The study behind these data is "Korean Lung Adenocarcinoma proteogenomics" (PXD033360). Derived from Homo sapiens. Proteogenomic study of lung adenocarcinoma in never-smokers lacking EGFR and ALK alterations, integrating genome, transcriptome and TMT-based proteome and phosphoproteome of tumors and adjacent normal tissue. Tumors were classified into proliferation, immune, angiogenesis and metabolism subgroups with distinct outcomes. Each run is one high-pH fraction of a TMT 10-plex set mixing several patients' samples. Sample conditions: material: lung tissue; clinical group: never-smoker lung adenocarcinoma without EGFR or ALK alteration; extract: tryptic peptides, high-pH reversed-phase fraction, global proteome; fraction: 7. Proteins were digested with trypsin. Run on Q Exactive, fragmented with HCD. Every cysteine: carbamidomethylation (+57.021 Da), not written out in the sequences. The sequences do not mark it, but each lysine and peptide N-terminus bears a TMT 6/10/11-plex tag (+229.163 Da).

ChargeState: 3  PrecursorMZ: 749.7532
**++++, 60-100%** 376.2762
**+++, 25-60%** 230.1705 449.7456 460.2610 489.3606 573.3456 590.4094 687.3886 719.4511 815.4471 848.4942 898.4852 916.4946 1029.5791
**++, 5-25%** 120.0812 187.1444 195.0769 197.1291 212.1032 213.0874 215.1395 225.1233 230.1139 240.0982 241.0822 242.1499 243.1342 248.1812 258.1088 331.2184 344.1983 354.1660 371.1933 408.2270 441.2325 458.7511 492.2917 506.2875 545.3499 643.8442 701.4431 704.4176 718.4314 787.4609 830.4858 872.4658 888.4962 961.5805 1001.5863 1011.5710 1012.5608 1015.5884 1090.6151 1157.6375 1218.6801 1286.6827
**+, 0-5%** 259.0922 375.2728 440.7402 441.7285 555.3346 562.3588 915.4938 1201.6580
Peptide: TELNQTIQELEETLK - confident
Error: -1.5 ppm
Matched intensity: 79%
Backbone bonds with an ion: 14 of 14
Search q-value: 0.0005
From protein: Homer protein homolog 1 (HOMER1, Q86YM7)
Measured neutral mass: 2246.238 Da
Order not shown by the fragments: none
Ion assignments: 376.2762 [y(1)+], 489.3606 [y(2)+], 590.4094 [y(3)+], 719.4511 [y(4)+], 848.4942 [y(5)+], 961.5805 [y(6)+], 1090.6151 [y(7)+], 1218.6801 [y(8)+], 331.2184 [b(1)+], 460.2610 [b(2)+], 573.3456 [b(3)+], 687.3886 [b(4)+], 815.4471 [b(5)+], 916.4946 [b(6)+], 1029.5791 [b(7)+], 1157.6375 [b(8)+], 1286.6827 [b(9)+], 701.4431 [y(4)-H2O+], 830.4858 [y(5)-H2O+], 1201.6580 [y(8)-NH3+], 555.3346 [b(3)-H2O+], 898.4852 [b(6)-H2O+], 1011.5710 [b(7)-H2O+], 1012.5608 [b(7)-NH3+], 545.3499 [a(3)+], 888.4962 [a(6)+], 1001.5863 [a(7)+], 187.1444 [int TI-CO], 197.1291 [int TI-H2O], 212.1032 [int QT-H2O], 215.1395 [int TI], 225.1233 [int EL-H2O], 230.1139 [int QT], 240.0982 [int QE-H2O], 241.0822 [int EE-H2O], 242.1499 [int IQ], 243.1342 [int EL], 258.1088 [int QE], 259.0922 [int EE], 371.1933 [int IQE], 230.1705 [tag ion]